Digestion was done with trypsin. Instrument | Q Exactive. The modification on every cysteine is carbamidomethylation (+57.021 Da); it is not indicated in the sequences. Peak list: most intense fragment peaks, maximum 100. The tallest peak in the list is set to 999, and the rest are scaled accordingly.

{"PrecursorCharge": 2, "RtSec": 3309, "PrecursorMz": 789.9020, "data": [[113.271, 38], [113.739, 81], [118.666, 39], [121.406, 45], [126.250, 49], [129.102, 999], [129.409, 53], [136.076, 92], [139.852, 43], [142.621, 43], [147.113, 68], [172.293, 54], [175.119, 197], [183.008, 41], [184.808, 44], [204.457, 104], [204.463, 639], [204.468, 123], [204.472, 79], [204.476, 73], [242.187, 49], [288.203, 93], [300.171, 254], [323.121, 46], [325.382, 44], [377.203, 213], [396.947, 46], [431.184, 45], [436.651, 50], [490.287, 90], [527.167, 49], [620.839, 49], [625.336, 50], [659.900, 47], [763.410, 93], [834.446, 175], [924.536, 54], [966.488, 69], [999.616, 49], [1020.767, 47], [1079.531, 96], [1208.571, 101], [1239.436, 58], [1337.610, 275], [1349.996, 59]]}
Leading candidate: IKEENMAFQAEIR (confidence 0.98)
PTMs: none
Molecular formula: C68H111N19O22S
Calculated mass: 1577.7872 Da
Precursor error: +1.4 ppm
Share of listed intensity explained: 21%
Backbone bonds with an ion: 7 of 12
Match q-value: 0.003
Labelled peaks:
- y11, 1337.610
- y1, 175.119
- y7, 834.446
- y10, 1208.571
- y9, 1079.531
- y2, 288.203
- y6, 763.410
- b2, 242.187